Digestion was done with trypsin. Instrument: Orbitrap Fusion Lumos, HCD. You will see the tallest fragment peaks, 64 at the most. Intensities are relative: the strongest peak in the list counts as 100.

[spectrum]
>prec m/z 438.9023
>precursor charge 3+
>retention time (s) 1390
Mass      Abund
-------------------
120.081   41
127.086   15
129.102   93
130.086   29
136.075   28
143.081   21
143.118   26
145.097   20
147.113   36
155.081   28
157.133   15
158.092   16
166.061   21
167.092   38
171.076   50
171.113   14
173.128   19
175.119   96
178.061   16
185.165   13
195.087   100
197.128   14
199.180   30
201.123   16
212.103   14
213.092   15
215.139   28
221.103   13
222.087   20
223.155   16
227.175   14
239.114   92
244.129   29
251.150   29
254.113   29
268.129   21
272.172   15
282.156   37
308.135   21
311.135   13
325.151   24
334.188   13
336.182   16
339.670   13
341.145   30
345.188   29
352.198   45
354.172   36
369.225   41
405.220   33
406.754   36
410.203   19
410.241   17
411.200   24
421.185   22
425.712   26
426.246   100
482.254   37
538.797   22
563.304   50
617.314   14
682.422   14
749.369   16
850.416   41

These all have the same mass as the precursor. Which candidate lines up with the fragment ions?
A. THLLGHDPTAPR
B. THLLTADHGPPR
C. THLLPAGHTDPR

Chosen: B (THLLTADHGPPR). Matched b and y ions per candidate: 8 for A, 14 for B and 8 for C.

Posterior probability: 99%
Peak assignments:
- 426.246: y4
- 175.119: y1
- 239.114: b2
- 563.304: y5
- 352.198: b3
- 369.225: y3
- 850.416: y8
- 282.156: y5^2
- 482.254: y9^2
- 405.220: y11^3
- 425.712: y8^2
- 538.797: y10^2
- 158.092: y1-NH3
- 749.369: y7
- 272.172: y2
- 339.670: y6^2
- 221.103: b2-H2O
- 334.188: b3-H2O